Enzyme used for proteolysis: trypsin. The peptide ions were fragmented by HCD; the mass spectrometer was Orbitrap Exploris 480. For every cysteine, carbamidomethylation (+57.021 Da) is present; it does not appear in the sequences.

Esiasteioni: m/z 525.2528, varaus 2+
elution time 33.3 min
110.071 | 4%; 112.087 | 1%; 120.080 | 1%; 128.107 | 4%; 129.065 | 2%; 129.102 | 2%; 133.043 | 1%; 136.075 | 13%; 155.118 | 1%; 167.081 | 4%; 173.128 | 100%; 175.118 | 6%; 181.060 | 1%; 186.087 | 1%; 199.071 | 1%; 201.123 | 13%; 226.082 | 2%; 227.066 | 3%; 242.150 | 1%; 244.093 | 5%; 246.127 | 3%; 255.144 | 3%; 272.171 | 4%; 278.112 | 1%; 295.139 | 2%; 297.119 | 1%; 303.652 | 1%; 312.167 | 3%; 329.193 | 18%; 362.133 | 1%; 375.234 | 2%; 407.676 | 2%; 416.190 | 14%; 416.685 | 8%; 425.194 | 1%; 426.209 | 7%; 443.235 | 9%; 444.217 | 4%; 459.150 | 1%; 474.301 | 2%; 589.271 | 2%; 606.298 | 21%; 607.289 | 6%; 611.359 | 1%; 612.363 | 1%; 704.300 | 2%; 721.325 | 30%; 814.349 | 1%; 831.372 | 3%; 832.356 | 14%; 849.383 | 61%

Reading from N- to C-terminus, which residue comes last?
R, that is, arginine.

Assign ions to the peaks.
173.128	a2
849.383	y7
606.298	y5
329.193	y3
416.190	y7-18^2+
832.356	y7-17
136.075	imm Y
201.123	b2
443.235	y4
416.685	y7-17^2+
426.209	y4-17
175.118	y1
244.093	QD internal
272.171	y2
831.372	y7-18
255.144	y2-17
312.167	y3-17
295.139	y5-17^2+
112.087	imm R-17
425.194	y7^2+
242.150	IQ internal
278.112	YN internal
303.652	y5^2+

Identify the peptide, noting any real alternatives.
1) SIQDYNGPR - 99%

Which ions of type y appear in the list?
y1, y2, y3, y4, y5 and y7.

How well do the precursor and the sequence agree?
The error is -2.6 ppm, given a calculated m/z of 525.2542.

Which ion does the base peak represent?
Ion a2 is the peak at m/z 173.128: the first 2 residues (SI), charge 1+, minus CO.

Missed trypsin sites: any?
Zero missed sites.